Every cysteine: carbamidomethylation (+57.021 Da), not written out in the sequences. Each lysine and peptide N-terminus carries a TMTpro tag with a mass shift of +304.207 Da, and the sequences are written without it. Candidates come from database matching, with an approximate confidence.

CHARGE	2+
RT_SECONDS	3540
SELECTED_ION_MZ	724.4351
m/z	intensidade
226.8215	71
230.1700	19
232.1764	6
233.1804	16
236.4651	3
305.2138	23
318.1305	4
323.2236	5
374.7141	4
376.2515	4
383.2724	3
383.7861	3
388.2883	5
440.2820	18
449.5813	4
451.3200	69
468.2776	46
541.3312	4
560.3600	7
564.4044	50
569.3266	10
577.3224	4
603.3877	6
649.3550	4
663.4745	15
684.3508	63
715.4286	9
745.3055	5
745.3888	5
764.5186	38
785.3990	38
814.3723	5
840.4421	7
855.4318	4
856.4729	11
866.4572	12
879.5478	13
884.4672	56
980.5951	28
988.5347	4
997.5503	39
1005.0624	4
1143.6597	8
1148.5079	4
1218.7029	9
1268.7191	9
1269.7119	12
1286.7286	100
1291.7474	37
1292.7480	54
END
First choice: YTDTVLK (0.99)
Elemental formula: C54[13C]14H112N10[15N]4O19 | Error: -1.6 ppm | Matched intensity: 56% | Cleavages seen: 6 of 6 | Protein match: histidine kinase (ntrY, Q6MIW0) | Protein positions: 388-394 | Taxon: Bdellovibrio bacteriovorus | Stretches of unproven order: none
Explained peaks:
y1 +K	451.3200
y2 +L	564.4044
y3 +V	663.4745
y4 +T	764.5186
y5 +D	879.5478
y5^2	440.2820
y6 +T	980.5951
b1 +Y	468.2776
b2 +T	569.3266
b3 +D	684.3508
b4 +T	785.3990
b5 +V	884.4672
b6 +L	997.5503
b5-18	866.4572
a2	541.3312
a5	856.4729
parent-18^2	715.4286
int(TDT)	318.1305
cleaved tag	305.2138

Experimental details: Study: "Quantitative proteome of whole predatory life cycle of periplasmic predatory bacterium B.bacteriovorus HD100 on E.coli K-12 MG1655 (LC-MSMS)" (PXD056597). This one is from Bdellovibrio bacteriovorus HD100. Sample conditions: strain: HD100 and K-12 MG1655; material: cell pellet; genotype: wild type; medium: Ca/HEPES buffer. Digest: trypsin. Measured on Orbitrap Fusion Lumos.